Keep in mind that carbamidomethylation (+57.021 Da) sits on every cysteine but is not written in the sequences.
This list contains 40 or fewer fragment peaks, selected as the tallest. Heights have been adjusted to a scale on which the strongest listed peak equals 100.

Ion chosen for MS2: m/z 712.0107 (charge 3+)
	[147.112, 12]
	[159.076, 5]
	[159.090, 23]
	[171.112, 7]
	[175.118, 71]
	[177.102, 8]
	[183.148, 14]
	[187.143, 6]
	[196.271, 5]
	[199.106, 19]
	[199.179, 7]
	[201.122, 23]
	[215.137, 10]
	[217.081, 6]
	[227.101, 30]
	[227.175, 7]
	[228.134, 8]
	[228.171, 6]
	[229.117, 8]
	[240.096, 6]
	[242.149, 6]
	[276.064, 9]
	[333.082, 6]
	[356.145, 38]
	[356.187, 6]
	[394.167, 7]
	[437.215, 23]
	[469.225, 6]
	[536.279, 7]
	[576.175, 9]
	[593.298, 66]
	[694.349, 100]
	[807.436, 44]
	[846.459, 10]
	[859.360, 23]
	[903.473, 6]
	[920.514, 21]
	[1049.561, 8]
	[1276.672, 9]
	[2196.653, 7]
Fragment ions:
y1 175.118
y3 437.215
y4 536.279
y5 593.298
y6 694.349
y7 807.436
y8 920.514
y9 1049.561
b2 171.112
b8 859.360
TG internal 159.076
LT-CO internal 187.143
PE-CO internal 199.106
LL-CO internal 199.179
DL-CO internal 201.122
LT internal 215.137
PE internal 227.101
LL internal 227.175
DL internal 229.117
CD internal 276.064
PEE internal 356.145
LPEE internal 469.225
Likeliest peptide: GICDGQDLPEELLTGVFDR
Confidence: near certain, 99%
Modified residues: only the fixed ones; Chemical formula: C91H144N24O33S; Theoretical neutral mass: 2133.0048 Da; Error: +2.5 ppm; Share of listed intensity explained: 78%; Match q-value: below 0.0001; Species: Phaeodactylum tricornutum; Order not fixed by the main ion series: G1-I2, C3-L8, P9-E10, F17-D18

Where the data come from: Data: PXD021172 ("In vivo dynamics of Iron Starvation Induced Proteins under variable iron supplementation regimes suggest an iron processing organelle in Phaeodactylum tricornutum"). Source organism: Phaeodactylum tricornutum. Cells grown in Mf medium, then 3 days iron-deficient ± 1 µM Ga(III)-DFCH; sonication with digitonin, acetone precipitation, trypsin digestion, ZipTip desalting; nanoLC C18 50 cm, 2 h gradient, Q Exactive Plus, HCD Top20 DDA. The sample: material: cells. The peptides result from digestion with trypsin. Instrument: Q Exactive Plus.